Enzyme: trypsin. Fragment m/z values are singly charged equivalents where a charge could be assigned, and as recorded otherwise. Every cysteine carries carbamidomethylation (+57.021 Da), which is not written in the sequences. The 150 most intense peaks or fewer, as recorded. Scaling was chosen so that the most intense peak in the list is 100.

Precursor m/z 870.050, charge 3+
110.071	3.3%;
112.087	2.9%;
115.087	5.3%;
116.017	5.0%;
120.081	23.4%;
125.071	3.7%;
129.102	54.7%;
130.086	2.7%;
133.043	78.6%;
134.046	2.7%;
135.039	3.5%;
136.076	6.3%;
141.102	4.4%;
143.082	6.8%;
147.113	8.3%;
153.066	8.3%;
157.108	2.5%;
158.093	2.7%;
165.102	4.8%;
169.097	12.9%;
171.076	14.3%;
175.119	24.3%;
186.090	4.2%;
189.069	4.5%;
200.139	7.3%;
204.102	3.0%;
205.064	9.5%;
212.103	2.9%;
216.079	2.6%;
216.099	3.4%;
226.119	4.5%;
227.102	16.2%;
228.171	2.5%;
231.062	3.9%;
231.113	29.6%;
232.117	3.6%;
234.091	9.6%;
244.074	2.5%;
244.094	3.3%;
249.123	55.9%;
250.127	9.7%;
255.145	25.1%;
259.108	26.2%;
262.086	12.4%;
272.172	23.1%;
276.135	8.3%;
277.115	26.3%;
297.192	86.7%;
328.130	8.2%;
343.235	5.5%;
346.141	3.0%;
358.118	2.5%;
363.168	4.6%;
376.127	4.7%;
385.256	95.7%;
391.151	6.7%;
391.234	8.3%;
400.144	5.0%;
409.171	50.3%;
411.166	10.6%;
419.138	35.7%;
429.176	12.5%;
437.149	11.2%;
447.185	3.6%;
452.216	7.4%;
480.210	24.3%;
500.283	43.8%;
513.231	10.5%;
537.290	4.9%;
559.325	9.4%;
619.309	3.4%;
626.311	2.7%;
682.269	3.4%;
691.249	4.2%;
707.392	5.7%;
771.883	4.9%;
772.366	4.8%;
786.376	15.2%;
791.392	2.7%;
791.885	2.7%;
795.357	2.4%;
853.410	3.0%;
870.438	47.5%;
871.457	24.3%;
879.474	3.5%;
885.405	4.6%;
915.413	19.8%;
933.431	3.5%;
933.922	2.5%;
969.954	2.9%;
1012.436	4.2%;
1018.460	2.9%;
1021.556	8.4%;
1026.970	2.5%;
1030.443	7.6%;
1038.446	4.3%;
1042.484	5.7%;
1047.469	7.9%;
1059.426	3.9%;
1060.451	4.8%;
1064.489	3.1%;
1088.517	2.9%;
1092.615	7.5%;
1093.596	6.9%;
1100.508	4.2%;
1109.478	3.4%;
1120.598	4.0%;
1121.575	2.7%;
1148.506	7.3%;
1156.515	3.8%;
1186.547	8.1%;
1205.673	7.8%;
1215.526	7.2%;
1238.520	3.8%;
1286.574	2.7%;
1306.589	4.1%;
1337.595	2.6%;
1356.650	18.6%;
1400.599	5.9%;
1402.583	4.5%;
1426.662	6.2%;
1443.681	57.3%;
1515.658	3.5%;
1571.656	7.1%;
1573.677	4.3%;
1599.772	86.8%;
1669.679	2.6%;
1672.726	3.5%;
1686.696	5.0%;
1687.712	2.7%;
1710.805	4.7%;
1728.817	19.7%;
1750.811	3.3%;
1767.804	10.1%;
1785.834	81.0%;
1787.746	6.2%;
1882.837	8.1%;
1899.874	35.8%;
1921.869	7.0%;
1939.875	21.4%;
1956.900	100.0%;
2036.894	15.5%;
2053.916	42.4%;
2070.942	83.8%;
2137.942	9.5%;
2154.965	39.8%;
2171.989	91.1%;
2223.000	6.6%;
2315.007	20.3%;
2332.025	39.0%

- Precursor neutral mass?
  First m/z − 1.00728, then × 3: 2607.128 Da.

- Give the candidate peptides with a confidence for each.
  EFCTNGNGEGVSGIRDEGNDDLPR (prob. 0.99)

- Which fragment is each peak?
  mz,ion
1956.900,y_19
385.256,y_3
2171.989,y_21
1599.772,y_15
2070.942,y_20
1785.834,y_17
133.043,immonium C(cam)
1443.681,y_13
249.123,a_2
500.283,y_4
2053.916,y_20-NH3
2154.965,y_21-NH3
2332.025,y_22
1899.874,y_18
419.138,b_3-H2O
277.115,b_2
259.108,b_2-H2O
255.145,y_2-NH3
175.119,y_1
120.081,immonium F
272.172,y_2
1939.875,y_19-NH3
2315.007,y_22-NH3
915.413,y_8
1728.817,y_16
1356.650,y_12
786.376,y_7
262.086,CT internal
437.149,b_3
250.127,a_2 iso1
234.091,CT-CO internal
1882.837,y_18-NH3
1186.547,y_10
1030.443,y_9
1426.662,y_13-NH3
771.883,y_14^2+
376.127,CTN internal
1710.805,y_16-H2O
1012.436,y_9-H2O
691.249,b_6-H2O
231.062,DD internal
216.099,TN internal
244.094,GEG internal
112.087,immonium R-NH3
969.954,y_19-H2O^2+
158.093,y_1-NH3
134.046,immonium C(cam) iso1
791.392,y_15-H2O^2+
1026.970,y_20-H2O^2+
358.118,CTN-H2O internal
157.108,y_1-H2O
244.074,CT-H2O internal

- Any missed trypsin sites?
  1, located after R15.